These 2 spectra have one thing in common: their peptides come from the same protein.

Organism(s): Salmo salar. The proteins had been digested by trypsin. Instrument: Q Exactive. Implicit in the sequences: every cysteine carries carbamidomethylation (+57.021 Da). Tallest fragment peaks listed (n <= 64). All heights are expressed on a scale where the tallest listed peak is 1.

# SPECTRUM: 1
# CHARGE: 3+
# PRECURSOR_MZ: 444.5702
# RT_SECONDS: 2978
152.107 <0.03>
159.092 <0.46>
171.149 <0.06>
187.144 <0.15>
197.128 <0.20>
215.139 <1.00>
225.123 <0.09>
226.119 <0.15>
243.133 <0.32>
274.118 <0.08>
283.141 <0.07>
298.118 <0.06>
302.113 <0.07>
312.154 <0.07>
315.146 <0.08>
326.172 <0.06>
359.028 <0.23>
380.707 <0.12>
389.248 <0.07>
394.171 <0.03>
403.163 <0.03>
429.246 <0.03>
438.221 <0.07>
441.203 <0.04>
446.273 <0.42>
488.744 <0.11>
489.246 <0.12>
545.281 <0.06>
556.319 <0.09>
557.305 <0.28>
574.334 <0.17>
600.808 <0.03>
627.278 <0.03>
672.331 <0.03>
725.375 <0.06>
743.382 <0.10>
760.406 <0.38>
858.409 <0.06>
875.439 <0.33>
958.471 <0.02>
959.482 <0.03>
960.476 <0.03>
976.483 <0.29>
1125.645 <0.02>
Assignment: IELTDWQGNKK
Certainty: near certain
Not ruled out: -
Peaks accounted for: 215.139 a2; 159.092 W immonium; 446.273 y4; 760.406 y6; 875.439 y7; 243.133 b2; 976.483 y8; 557.305 y5-NH3; 574.334 y5; 489.246 y8++ isotope; 380.707 y6++; 488.744 y8++; 743.382 y6-NH3; 225.123 b2-H2O; 315.146 int. WQ; 274.118 int. DW-CO; 302.113 int. DW; 389.248 y3; 438.221 y7++; 545.281 y9++; 858.409 y7-NH3; 403.163 int. TDW; 429.246 y4-NH3; 600.808 y10-H2O++; 959.482 y8-H2O isotope; 958.471 y8-H2O

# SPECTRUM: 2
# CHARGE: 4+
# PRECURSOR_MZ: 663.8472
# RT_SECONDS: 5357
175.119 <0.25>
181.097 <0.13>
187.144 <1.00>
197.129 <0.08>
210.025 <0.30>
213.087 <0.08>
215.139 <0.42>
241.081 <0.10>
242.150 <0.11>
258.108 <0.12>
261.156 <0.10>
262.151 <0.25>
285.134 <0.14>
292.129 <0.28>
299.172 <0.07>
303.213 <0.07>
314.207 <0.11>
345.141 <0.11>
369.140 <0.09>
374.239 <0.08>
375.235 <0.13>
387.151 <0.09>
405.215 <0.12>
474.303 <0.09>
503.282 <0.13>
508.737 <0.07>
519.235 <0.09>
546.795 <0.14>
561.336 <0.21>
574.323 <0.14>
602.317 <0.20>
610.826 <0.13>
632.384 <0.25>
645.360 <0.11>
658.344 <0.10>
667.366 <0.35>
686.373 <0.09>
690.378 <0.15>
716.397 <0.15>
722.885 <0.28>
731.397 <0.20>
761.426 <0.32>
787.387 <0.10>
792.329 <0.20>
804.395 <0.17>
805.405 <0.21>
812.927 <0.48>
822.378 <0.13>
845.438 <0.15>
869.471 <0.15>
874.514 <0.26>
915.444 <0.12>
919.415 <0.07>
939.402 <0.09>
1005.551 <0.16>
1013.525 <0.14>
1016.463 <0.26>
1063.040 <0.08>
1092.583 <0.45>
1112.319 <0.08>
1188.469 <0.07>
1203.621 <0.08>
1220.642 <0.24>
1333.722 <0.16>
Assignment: TIVSQEEQIYQLQSMLESNKKR
Certainty: near certain
Not ruled out: -
Peaks accounted for: 187.144 a2; 812.927 y13++; 1092.583 y9; 215.139 b2; 667.366 y11++; 761.426 y6; 292.129 int. YQ; 722.885 y12-NH3++; 874.514 y7; 632.384 y5; 175.119 y1; 1220.642 y10; 602.317 y10-NH3++; 731.397 y12++; 1005.551 y8; 1333.722 y11; 869.471 y14++; 546.795 y9++; 610.826 y10++; 503.282 y8++; 915.444 b8; 405.215 int. QIY; 258.108 int. QE; 314.207 b3; 242.150 int. QI; 345.141 int. SQE; 787.387 b7; 658.344 b6; 387.151 int. QEE; 369.140 int. QEE-H2O; 197.129 b2-H2O; 1203.621 y10-NH3; 303.213 y2
Apparently also in the isolation window: HFYASEGFTVDFKNPAEAAAEINK (4+), giving 261.156 y2; 285.134 b2; 374.239 y3; 519.235 b4; 574.323 y5; 645.360 y6; 716.397 y7; 792.329 b7; 845.438 y8; 939.402 b8; 1013.525 y10

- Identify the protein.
  Fibrinogen gamma chain (fgg, A0A1S3RF10).

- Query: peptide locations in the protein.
  TIVSQEEQIYQLQSMLESNKKR (118-139), IELTDWQGNKK (267-277).

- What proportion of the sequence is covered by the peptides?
  The protein has 429 residues and they cover 33 of them (8%).